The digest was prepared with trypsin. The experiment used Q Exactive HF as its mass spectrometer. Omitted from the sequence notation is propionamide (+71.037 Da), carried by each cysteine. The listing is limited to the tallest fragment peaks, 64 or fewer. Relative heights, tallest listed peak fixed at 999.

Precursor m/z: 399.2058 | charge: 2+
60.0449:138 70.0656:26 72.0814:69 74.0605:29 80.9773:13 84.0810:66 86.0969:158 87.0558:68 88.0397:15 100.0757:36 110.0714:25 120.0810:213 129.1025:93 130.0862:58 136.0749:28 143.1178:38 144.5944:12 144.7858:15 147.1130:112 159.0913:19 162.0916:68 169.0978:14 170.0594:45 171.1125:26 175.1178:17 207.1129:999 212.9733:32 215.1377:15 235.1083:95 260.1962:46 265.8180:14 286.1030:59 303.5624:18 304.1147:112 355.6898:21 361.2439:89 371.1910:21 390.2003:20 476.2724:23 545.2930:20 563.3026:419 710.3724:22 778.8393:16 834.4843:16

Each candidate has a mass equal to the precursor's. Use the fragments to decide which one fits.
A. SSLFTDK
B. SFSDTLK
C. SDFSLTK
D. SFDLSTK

SFSDTLK, choice B.

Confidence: confident
Fragment annotation:
60.0449: a1
74.0605: immonium T
84.0810: immonium K-NH3
86.0969: immonium L/I
88.0397: immonium D
120.0810: immonium F
129.1025: y1-H2O
130.0862: y1-NH3
147.1130: y1
207.1129: a2
215.1377: int(TL)
235.1083: b2
260.1962: y2
286.1030: int(SDT-H2O)
304.1147: int(SDT)
355.6898: y6++
361.2439: y3
390.2003: p-H2O++
476.2724: y4
545.2930: y5-H2O
563.3026: y5
710.3724: y6